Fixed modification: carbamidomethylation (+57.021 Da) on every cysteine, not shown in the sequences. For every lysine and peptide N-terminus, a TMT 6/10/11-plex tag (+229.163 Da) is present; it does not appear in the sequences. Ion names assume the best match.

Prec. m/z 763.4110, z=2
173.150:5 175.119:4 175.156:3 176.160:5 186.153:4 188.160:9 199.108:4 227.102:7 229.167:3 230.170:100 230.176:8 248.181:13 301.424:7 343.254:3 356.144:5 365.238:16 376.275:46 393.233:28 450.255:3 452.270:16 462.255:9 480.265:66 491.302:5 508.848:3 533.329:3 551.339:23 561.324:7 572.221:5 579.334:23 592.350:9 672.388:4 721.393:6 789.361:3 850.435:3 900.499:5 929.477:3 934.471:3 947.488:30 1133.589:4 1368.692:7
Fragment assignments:
m/z 376.275: y1+
m/z 491.302: y2+
m/z 592.350: y3+
m/z 721.393: y4+
m/z 850.435: y5+
m/z 947.488: y6+
m/z 1133.589: y8+
m/z 393.233: b1+
m/z 480.265: b2+
m/z 579.334: b3+
m/z 934.471: b6+
m/z 929.477: y6-H2O+
m/z 462.255: b2-H2O+
m/z 561.324: b3-H2O+
m/z 365.238: a1+
m/z 452.270: a2+
m/z 551.339: a3+
m/z 199.108: internal PE-CO
m/z 227.102: internal PE
m/z 356.144: internal PEE
m/z 572.221: internal PEETD
m/z 230.170: intact tag
Candidates:
#1 YSVPEETDK (confidence 0.99)
Modified residues: only the fixed ones; Elemental formula: C62[13C]8H110N12[15N]2O23; Precursor error: -0.2 ppm; Explained intensity: 82%; Observed mass: 1524.807 Da; Order taken from the database: none

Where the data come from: Source species: Mus musculus. The sample: run type: fraction series; material: hippocampus; time: 12 months of age; extract: RIPA-insoluble fraction (8 M urea, 2% SDS); tmt mix: wild type and N40K transgenic; fraction: 30. Digestion of the proteins employed trypsin. Spectra were acquired by HCD fragmentation; the instrument was Q Exactive HF.